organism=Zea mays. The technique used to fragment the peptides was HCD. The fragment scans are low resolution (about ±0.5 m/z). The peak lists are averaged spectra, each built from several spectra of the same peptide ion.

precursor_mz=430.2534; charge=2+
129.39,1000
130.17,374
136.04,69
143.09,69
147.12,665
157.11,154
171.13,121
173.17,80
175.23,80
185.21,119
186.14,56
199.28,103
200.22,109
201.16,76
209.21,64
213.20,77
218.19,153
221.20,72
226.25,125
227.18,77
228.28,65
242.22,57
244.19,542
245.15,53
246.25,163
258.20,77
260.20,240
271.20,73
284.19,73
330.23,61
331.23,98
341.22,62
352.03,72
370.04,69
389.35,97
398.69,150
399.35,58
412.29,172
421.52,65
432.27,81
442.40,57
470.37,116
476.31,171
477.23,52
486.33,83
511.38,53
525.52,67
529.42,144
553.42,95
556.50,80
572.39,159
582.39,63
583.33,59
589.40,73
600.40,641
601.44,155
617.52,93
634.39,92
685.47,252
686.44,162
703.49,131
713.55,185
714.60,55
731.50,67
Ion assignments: 147.12: y1 +K | 260.20: y2 +L | 432.27: y4 +TA | 529.42: y5 +P | 703.49: y7 +SS | 244.19: b2 +RS | 600.40: b6 | 713.55: b7 +L | 242.22: y2-H2O | 226.25: b2-H2O | 582.39: b6-H2O | 129.39: a1 | 572.39: a6 | 331.23: b3 or y3 | 685.47: y7-H2O or a7 | 601.44: b6 iso1 | 714.60: b7 iso1
Sequences that fit:
1. RSSPTALK (prob. 99%)
Formula: C36H66N12O12 | Calculated mass: 858.4923 Da | Residues the ladder does not order: T5-A6